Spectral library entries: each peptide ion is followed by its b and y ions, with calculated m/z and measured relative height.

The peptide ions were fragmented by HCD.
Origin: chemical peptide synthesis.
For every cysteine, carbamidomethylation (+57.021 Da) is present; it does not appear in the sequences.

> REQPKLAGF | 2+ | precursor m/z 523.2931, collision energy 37
166.0863/41.41 (y1)
223.1077/43.43 (y2)
256.1348/1.01 (b4^2)
286.1510/12.12 (b2)
294.1448/10.10 (y3)
320.1823/11.11 (b5^2)
376.7243/50.49 (b6^2)
407.2289/3.03 (y4)
412.2429/37.38 (b7^2)
414.2096/100.00 (b3)
440.7536/6.06 (b8^2)
511.2623/13.13 (b4)
535.3239/2.02 (y5)
632.3766/5.05 (y6)
639.3573/70.70 (b5)
752.4413/21.22 (b6)
823.4785/7.07 (b7)
880.4999/4.04 (b8)

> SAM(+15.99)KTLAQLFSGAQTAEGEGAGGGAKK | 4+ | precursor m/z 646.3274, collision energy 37
147.1128/23.00 (y1)
159.0764/26.00 (b2)
259.1583/4.00 (y6^2)
275.2078/15.00 (y2)
306.1118/9.00 (b3)
323.1876/4.00 (y8^2)
346.2449/7.00 (y3)
360.1915/9.00 (b7^2)
403.2664/8.00 (y4)
416.2196/8.00 (y10^2)
424.2207/23.00 (b8^2)
434.2068/10.00 (b4)
460.2878/15.00 (y5)
516.2595/14.00 (y12^2)
517.3093/42.99 (y6)
535.2545/13.00 (b5)
566.7833/12.00 (y13^2)
588.3464/14.00 (y7)
630.8126/11.00 (y14^2)
645.3679/72.02 (y8)
648.3385/18.99 (b6)
666.3311/12.00 (y15^2)
694.8419/31.01 (y16^2)
719.3756/30.00 (b7)
738.3578/45.00 (y17^2)
774.4105/21.00 (y9)
811.8921/25.00 (y18^2)
831.4319/100.00 (y10)
832.4235/42.99 (y26^3)
847.4342/52.00 (b8)
868.4341/5.00 (y19^2)
960.4745/79.98 (y11)
1031.5116/64.99 (y12)
1132.5593/58.98 (y13)
1260.6179/8.00 (y14)
1475.7085/3.00 (y17)

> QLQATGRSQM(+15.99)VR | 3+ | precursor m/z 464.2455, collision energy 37
175.1190/82.76 (y1)
242.1499/27.59 (b2)
274.1874/20.69 (y2)
370.2085/3.45 (b3)
396.7109/3.45 (y6^2)
421.2228/17.24 (y3)
421.7276/10.35 (b8^2)
425.2216/48.27 (y7^2)
475.7455/62.06 (y8^2)
511.2640/100.00 (y9^2)
549.2814/6.90 (y4)
575.2933/79.30 (y10^2)
631.8353/13.79 (y11^2)
636.3134/20.69 (y5)
755.4158/3.45 (b7)

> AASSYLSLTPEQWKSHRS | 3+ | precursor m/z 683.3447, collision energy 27
143.0815/20.00 (b2)
230.1135/8.00 (b3)
262.1510/2.00 (y2)
317.1456/3.00 (b4)
399.2099/2.00 (y3)
464.7410/2.00 (y7^2)
480.2089/6.00 (b5)
486.2419/9.00 (y4)
529.2623/3.00 (y8^2)
577.7887/41.99 (y9^2)
614.3369/4.00 (y5)
628.3126/45.00 (y10^2)
684.8546/28.00 (y11^2)
728.3706/100.00 (y12^2)
784.9126/75.00 (y13^2)
800.4162/4.00 (y6)
866.4443/25.00 (y14^2)
909.9603/16.00 (y15^2)
928.4748/3.00 (y7)
953.4763/28.00 (y16^2)
1057.5173/1.00 (y8)
1154.5702/14.00 (y9)
1255.6178/2.00 (y10)

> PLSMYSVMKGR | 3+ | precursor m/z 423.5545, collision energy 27
175.1190/12.00 (y1)
211.1441/16.00 (b2)
232.1404/11.00 (y2)
246.1416/6.00 (y4^2)
295.6758/3.00 (y5^2)
298.1761/6.00 (b3)
339.1918/8.00 (y6^2)
360.2354/25.00 (y3)
420.7234/34.01 (y7^2)
429.2166/5.00 (b4)
486.2437/18.99 (y8^2)
491.2759/54.00 (y4)
519.2615/17.00 (b9^2)
529.7597/100.00 (y9^2)
586.3018/45.00 (y10^2)
590.3443/20.00 (y5)
592.2800/5.00 (b5)
677.3763/45.00 (y6)
840.4396/36.01 (y7)
971.4801/5.00 (y8)
1058.5122/3.00 (y9)

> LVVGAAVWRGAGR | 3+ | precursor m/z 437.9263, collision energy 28
213.1598/10.00 (b2)
436.7461/2.00 (y8^2)
472.2647/3.00 (y9^2)
500.7754/30.00 (y10^2)
550.3096/100.00 (y11^2)
599.8438/10.00 (y12^2)

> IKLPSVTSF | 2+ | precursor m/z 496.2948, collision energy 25
166.0863/77.00 (y1)
242.1863/48.00 (b2)
253.1183/100.00 (y2)
270.1812/15.00 (b5^2)
319.7154/2.00 (b6^2)
354.1660/30.00 (y3)
355.2704/29.00 (b3)
370.2393/9.00 (b7^2)
413.7553/9.00 (b8^2)
452.3231/4.00 (b4)
453.2344/3.00 (y4)
539.3552/3.00 (b5)
540.2664/5.00 (y5)
637.3192/52.00 (y6)
638.4236/35.01 (b6)
739.4713/56.98 (b7)
750.4033/72.02 (y7)
826.5033/47.00 (b8)
878.4982/31.01 (y8)

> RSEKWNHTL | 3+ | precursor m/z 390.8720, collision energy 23
132.1019/10.42 (y1)
233.1496/18.75 (y2)
244.1404/6.25 (b2)
335.6690/6.25 (y5^2)
344.1823/10.42 (b5^2)
370.2085/6.25 (y3)
373.1830/22.91 (b3)
401.2037/2.08 (b6^2)
469.7332/100.00 (b7^2)
484.2514/14.59 (y4)
501.2780/20.84 (b4)
520.2570/39.58 (b8^2)
670.3307/12.50 (y5)
801.4002/2.08 (b6)

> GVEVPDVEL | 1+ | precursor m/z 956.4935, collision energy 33
157.0972/71.00 (b2)
261.1445/8.00 (y2)
286.1397/100.00 (b3)
360.2129/11.00 (y3)
385.2082/11.00 (b4)
475.2399/2.00 (y4)
572.2926/73.00 (y5)
597.2878/16.00 (b6)
671.3610/5.00 (y6)
696.3563/3.00 (b7)